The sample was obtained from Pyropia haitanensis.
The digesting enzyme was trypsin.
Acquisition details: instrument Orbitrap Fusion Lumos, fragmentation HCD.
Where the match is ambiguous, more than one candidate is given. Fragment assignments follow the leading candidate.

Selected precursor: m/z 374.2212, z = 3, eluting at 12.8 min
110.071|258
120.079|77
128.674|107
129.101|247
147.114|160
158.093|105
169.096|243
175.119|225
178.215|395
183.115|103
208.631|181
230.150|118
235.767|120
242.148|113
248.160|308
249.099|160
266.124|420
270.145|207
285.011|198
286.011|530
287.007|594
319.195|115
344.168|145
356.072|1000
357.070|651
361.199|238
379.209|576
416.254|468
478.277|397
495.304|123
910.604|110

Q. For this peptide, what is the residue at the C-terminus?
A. Lysine, i.e. K.

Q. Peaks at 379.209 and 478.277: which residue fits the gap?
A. For a gap of 99.068, the match is valine (V), with residue mass 99.068.

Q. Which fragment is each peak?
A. 147.114 = y1+ +K, 248.160 = y2+ +T, 319.195 = y3+ +A, 416.254 = y4+ +P, 208.631 = y4++, 266.124 = b2+ +HQ, 379.209 = b3+ +I, 478.277 = b4+ +V, 129.101 = y1-H2O+, 230.150 = y2-H2O+, 249.099 = b2-NH3+, 361.199 = b3-H2O+, 270.145 = internal PAT, 110.071 = imm. H

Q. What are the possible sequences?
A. HQIVQVPATK
How sure: almost certain

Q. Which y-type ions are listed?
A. y1, y2, y3 and y4.

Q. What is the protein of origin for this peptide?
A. Small ribosomal subunit protein uS8c (rps8, Q1XDI7, Pyropia yezoensis), residues 22 to 31 (shared; other genes: 1).

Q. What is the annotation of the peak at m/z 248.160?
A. The peak at m/z 248.160 is assigned to y2+, which represents the last 2 residues (TK), charge 1+.

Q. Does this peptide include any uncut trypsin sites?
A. Zero.